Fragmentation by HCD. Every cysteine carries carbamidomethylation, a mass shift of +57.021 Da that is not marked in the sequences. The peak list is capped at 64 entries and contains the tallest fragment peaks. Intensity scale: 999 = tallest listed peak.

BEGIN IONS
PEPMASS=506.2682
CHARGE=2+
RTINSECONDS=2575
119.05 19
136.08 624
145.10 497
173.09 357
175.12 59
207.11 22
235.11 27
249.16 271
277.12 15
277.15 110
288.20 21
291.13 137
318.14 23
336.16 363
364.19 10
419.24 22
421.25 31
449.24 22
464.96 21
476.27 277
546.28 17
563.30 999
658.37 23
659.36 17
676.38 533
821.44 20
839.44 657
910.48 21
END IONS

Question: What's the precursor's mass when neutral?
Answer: From (m/z − 1.00728) × 2 we get 1010.522 Da.

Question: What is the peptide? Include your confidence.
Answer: TAYLSGMLR 0.99

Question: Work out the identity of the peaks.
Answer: [(563.30, "y(5)"), (839.44, "y(7)"), (136.08, "imm. Y"), (676.38, "y(6)"), (145.10, "a(2)"), (336.16, "b(3)"), (173.09, "b(2)"), (476.27, "y(4)"), (249.16, "YL-28 internal"), (277.15, "YL internal"), (175.12, "y(1)"), (421.25, "a(4)"), (235.11, "AY internal"), (658.37, "y(6)-18"), (318.14, "b(3)-18"), (449.24, "b(4)"), (207.11, "AY-28 internal"), (419.24, "y(3)"), (910.48, "y(8)"), (288.20, "y(2)"), (821.44, "y(7)-18"), (364.19, "YLS internal")]

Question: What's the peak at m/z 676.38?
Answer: The peak at m/z 676.38 is y(6): the last 6 residues (LSGMLR), charge 1+.

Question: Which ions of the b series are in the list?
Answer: b2, b3 and b4.

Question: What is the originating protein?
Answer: Signal recognition particle subunit SRP68 (SRP68, Q9UHB9), residues 190 to 198.

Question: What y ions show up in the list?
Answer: y1, y2, y3, y4, y5, y6, y7 and y8.